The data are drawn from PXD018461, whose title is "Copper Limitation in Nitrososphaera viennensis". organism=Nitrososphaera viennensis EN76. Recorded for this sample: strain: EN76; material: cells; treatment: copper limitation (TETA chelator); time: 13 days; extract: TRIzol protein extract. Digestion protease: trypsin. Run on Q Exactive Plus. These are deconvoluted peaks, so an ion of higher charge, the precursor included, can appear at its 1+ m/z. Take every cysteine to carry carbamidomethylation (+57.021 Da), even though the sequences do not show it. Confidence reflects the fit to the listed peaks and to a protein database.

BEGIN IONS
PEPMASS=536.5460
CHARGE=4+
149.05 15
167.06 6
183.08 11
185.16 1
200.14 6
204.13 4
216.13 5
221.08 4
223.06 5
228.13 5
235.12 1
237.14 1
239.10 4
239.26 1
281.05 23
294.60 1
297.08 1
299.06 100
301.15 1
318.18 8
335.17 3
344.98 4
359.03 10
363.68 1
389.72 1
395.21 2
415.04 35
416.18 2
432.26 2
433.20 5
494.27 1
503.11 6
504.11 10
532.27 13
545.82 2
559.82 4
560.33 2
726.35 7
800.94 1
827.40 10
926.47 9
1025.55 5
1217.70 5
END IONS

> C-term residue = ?
K, that is, lysine.

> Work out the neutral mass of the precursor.
2142.155 Da, found by subtracting 1.00728 from the m/z and multiplying the difference by 4.

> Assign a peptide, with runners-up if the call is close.
(ac)-SASKKPHLNIVVTGHVDNGK - 98%

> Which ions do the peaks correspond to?
- y5, 532.27
- b2-H2O, 183.08
- y8, 827.40
- y9, 926.47
- y3, 318.18
- y7, 726.35
- y4, 433.20
- b11, 1217.70
- y10, 1025.55
- b10(2+), 559.82
- y2, 204.13
- y6(2+), 335.17
- y4-NH3, 416.18
- internal VTGH, 395.21
- b9-H2O(2+), 494.27
- y3-NH3, 301.15
- b7(2+), 389.72
- y7(2+), 363.68